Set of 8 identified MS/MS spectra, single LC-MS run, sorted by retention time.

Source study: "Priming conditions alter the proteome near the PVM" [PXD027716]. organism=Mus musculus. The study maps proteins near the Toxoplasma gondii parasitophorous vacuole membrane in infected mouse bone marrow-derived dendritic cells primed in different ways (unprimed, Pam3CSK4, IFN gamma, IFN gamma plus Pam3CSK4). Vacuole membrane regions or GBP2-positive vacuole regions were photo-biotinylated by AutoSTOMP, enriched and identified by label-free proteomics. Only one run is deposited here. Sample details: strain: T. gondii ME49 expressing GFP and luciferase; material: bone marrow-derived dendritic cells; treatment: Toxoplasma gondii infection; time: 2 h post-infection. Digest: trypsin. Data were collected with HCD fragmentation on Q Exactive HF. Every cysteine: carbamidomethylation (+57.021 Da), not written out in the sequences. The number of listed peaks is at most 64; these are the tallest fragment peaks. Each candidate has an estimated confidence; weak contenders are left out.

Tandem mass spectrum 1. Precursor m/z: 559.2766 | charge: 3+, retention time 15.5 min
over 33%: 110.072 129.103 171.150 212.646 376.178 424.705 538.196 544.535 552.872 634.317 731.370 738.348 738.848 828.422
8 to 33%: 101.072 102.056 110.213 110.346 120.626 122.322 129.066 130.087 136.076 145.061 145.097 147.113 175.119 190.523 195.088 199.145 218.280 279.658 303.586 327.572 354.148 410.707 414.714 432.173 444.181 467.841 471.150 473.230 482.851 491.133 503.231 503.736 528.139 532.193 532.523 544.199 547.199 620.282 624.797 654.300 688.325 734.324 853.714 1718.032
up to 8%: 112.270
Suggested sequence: SGSHREPPPPPSSSTR - 0.90
PTMs: none; Precursor error: +0.3 ppm; Bond coverage: 7 of 15
Matched peaks: {"102.056": "imm(E)", "110.072": "imm(H)", "145.061": "b2", "175.119": "y1", "376.178": "b7^2", "414.714": "y8^2", "424.705": "b8^2", "473.230": "b9^2", "634.317": "y6", "654.300": "b6", "731.370": "y7", "734.324": "b7-NH3", "828.422": "y8"}

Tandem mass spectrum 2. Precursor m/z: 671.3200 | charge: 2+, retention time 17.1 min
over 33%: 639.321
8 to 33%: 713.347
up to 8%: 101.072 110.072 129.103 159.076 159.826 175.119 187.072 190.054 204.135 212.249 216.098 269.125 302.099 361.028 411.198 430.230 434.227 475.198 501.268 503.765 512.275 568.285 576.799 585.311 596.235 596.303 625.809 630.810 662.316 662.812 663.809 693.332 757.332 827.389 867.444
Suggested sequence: [Acetyl]-M[Oxidation]ERPGQPQQGR - 0.90
PTMs: acetylation on the N-terminus and oxidation on M1; Precursor error: -0.1 ppm; Bond coverage: 5 of 10
Matched peaks: {"101.072": "imm(Q)", "175.119": "y1", "190.054": "b1", "411.198": "b3-CH4SO", "434.227": "y8^2", "475.198": "b3", "503.765": "y9-NH3^2", "512.275": "y9^2", "568.285": "y5-NH3", "576.799": "y10^2", "585.311": "y5", "639.321": "precursor-CH4SO^2", "662.316": "precursor-H2O^2", "662.812": "precursor-NH3^2", "693.332": "b6-CH4SO", "757.332": "b6", "867.444": "y8"}
Likely interfering peptide: DADSQNPDAPEGK/2 at m/z 672.29, with b2 187.072, y2 204.135, b3 302.099, y4 430.230, y5 501.268, y7 713.347, y8 827.389

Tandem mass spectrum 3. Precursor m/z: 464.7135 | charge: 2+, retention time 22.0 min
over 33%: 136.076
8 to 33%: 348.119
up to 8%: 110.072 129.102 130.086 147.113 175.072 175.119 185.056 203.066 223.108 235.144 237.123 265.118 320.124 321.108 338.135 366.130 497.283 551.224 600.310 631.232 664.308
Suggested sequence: TYLDM[Oxidation]NR - 0.95
PTMs: oxidation on M5; Precursor error: +0.5 ppm; Bond coverage: 3 of 6
Matched peaks: {"136.076": "imm(Y)", "175.119": "y1", "237.123": "a2", "265.118": "b2", "551.224": "y4", "600.310": "y5-CH4SO", "664.308": "y5"}

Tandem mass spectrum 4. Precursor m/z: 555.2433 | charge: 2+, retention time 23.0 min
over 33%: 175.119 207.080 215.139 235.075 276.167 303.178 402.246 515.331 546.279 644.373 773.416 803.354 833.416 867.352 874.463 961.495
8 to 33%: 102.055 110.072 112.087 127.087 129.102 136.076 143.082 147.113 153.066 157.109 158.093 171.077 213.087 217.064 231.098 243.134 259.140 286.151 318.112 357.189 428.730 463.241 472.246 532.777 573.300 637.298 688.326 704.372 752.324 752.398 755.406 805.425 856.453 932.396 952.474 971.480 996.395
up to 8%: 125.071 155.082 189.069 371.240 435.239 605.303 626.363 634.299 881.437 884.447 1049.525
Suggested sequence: IEDDSDM[Oxidation]IR - 0.99
PTMs: oxidation on M7; Precursor error: +1.3 ppm; Bond coverage: 6 of 8
Matched peaks: {"102.055": "imm(E)", "112.087": "imm(R-NH3)", "157.109": "y1-H2O", "158.093": "y1-NH3", "175.119": "y1", "215.139": "a2", "243.134": "b2", "371.240": "y3-CH4SO", "435.239": "y3", "573.300": "y5-CH4SO", "637.298": "y5", "688.326": "y6-CH4SO", "752.324": "y6", "803.354": "y7-CH4SO", "867.352": "y7", "932.396": "y8-CH4SO", "996.395": "y8"}
Likely interfering peptide: M[Oxidation]STEEIVQR/2 at m/z 554.77, with b2 235.075, y2 303.178, y3 402.246, y4 515.331, y5 644.373, y6 773.416, y7 874.463, y8 961.495

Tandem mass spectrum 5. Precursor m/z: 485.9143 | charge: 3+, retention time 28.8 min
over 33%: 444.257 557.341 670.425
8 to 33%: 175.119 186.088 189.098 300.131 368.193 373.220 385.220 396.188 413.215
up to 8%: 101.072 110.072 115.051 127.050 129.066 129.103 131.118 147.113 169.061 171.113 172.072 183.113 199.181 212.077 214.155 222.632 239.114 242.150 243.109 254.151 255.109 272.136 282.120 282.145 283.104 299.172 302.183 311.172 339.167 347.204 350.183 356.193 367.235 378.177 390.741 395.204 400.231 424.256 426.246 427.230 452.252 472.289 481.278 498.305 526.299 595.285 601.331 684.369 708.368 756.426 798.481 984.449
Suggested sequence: LQTHDIM[Oxidation]EVPTR - 0.90
PTMs: oxidation on M7; Precursor error: +1.6 ppm; Bond coverage: 7 of 11
Matched peaks: {"101.072": "imm(Q)", "110.072": "imm(H)", "175.119": "y1", "214.155": "a2", "242.150": "b2", "356.193": "y3-NH3", "373.220": "y3", "472.289": "y4", "595.285": "b5", "601.331": "y5", "684.369": "y6-CH4SO", "708.368": "b6", "984.449": "b8"}
Likely interfering peptide: GGGQIIPTAR/2 at m/z 485.28, with b2 115.051, b3 172.072, b4 300.131, y3 347.204, b5 413.215, y4 444.257, b6 526.299, y5 557.341, y6 670.425, y7 798.481

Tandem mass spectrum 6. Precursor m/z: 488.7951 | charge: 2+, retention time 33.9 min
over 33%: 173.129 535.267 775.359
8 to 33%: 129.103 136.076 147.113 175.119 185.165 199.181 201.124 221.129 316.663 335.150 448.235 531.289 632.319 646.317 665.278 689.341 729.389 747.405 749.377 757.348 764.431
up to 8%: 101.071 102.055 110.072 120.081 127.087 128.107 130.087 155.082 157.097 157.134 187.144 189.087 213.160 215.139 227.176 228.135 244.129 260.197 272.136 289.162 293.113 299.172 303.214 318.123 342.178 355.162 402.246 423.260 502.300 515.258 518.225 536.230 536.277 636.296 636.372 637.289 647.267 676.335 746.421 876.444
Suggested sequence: VIQNVYLK - 0.90
PTMs: none; Precursor error: +0.3 ppm; Bond coverage: 5 of 7
Matched peaks: {"101.071": "imm(Q)", "129.103": "y1-H2O", "130.087": "y1-NH3", "136.076": "imm(Y)", "147.113": "y1", "185.165": "a2", "213.160": "b2", "260.197": "y2", "423.260": "y3", "636.372": "y5", "747.405": "y6-NH3", "764.431": "y6"}
Likely interfering peptide: KDYEEIGPSICR/3 at m/z 489.57, with y1 175.119, b2 244.129, y2 335.150, y3 448.235, y4 535.267, y5 632.319, b5 665.278, y6 689.341

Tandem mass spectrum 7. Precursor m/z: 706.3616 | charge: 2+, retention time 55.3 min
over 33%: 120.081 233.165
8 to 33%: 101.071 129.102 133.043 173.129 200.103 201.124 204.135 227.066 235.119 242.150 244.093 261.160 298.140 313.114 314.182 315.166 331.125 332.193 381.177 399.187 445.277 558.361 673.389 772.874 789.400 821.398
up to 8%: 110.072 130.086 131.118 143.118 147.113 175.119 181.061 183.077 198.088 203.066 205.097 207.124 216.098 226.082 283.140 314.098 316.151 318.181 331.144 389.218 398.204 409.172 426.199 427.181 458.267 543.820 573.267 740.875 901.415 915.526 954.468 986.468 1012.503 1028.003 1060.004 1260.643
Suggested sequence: AQTVM[Oxidation]ALLEEYK - 0.90
PTMs: oxidation on M5; Precursor error: +1.5 ppm; Bond coverage: 3 of 11
Matched peaks: {"101.071": "imm(Q)", "129.102": "y1-H2O", "130.086": "y1-NH3", "147.113": "y1", "183.077": "b2-NH3", "200.103": "b2", "283.140": "b3-H2O", "1012.503": "y8"}
Likely interfering peptide: FIQDSIFGLCPHM[Oxidation]TEDNKDLIQGK/4 at m/z 706.34, with y2 204.135, b2 261.160, y3 332.193, b3 389.218, y4 445.277, y5 558.361, y6 673.389, y8 915.526, y11 1260.643

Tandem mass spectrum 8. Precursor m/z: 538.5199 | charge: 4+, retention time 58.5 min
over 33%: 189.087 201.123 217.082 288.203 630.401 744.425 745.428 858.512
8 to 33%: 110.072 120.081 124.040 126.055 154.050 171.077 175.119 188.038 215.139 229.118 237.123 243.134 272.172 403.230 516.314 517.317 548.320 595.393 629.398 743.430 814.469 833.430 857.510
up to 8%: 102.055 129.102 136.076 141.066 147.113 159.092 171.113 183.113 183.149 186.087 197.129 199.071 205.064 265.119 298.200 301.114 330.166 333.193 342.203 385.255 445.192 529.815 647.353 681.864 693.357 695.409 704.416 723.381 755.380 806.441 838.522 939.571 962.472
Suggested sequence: DLANDIM[Oxidation]TLM[Oxidation]SHTKPYIR - 0.90
PTMs: oxidation on M7 and oxidation on M10; Precursor error: +0.2 ppm; Bond coverage: 6 of 17
Matched peaks: {"110.072": "imm(H)", "136.076": "imm(Y)", "175.119": "y1", "201.123": "a2", "229.118": "b2", "288.203": "y2", "548.320": "y4", "681.864": "y11^2", "723.381": "y12-CH4SO^2", "755.380": "y12^2"}
Likely interfering peptide: SELDLLDIR/2 at m/z 537.30, with b2 217.082, b3 330.166, y3 403.230, b4 445.192, y4 516.314, y5 629.398, y6 744.425, y7 857.510